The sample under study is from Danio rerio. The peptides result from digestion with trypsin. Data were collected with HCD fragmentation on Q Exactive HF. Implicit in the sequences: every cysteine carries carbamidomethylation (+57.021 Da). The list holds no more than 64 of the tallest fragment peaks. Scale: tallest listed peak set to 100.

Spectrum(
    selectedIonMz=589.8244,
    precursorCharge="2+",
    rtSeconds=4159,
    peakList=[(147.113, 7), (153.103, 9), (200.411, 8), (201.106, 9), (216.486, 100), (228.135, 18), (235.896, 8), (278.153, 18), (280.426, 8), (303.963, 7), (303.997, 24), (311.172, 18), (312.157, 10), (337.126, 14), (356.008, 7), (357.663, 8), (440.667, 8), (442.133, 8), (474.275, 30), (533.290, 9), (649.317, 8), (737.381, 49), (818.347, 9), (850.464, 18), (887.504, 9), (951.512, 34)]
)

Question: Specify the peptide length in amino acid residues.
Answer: 11 residues long.

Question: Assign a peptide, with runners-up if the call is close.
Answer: INTIGFTLGDK - firm

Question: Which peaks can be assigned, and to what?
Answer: 147.113 (y1), 533.290 (y5), 737.381 (y7), 850.464 (y8), 951.512 (y9), 228.135 (b2), 311.172 (b3-H2O), 312.157 (b3-NH3)